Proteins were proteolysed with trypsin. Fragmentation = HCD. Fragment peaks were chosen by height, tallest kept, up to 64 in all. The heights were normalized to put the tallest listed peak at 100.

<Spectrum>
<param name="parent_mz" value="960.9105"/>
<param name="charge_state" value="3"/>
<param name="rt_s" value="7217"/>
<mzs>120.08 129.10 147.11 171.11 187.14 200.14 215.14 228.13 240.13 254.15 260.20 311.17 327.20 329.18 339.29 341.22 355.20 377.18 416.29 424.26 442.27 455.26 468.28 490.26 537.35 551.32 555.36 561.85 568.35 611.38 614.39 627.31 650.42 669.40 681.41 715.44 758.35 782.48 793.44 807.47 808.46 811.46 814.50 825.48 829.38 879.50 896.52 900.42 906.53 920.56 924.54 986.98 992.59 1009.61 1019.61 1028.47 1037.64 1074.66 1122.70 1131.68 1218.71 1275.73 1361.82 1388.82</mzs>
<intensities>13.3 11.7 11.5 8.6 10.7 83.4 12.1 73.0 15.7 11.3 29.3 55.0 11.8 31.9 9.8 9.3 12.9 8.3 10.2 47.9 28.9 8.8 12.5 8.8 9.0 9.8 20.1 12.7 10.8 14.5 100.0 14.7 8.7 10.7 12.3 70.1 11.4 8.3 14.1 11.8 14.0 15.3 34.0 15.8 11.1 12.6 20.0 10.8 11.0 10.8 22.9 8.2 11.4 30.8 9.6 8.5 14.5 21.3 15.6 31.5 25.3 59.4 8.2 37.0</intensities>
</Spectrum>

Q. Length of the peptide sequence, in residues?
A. Its length is 29 residues.

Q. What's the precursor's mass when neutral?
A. With 1.00728 as the proton mass, (m/z − 1.00728) × 3 = 2879.710 Da.

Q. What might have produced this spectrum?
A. NITLLNGVAIIVGTIIGSGIFVTPTGVLK
Conf.: 0.99

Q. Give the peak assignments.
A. 614.39: y6 | 200.14: a2 | 228.13: b2 | 715.44: y7 | 1275.73: y13 | 311.17: b3-H2O | 424.26: b4-H2O | 1388.82: y14 | 814.50: y8 | 329.18: b3 | 1131.68: y11 | 1009.61: b10 | 260.20: y2 | 442.27: b4 | 1218.71: y12 | 1074.66: y10 | 555.36: b5 | 896.52: b9 | 825.48: b8 | 1122.70: b11 | 808.46: b8-NH3 | 120.08: imm. F | 355.20: internal PTGV | 879.50: b9-NH3 | 468.28: internal PTGVL | 215.14: internal IT | 807.47: b8-H2O | 129.10: y1-H2O | 147.11: y1 | 187.14: internal IT-CO | 669.40: b6 | 416.29: y4 | 1019.61: y21-H2O++ | 341.22: internal LLN | 537.35: b5-H2O | 171.11: internal VA | 1361.82: b14-H2O

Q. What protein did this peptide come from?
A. Large neutral amino acids transporter small subunit 1 (SLC7A5, Q01650, Homo sapiens), residues 49 to 77; number of other genes with the same peptide: 1.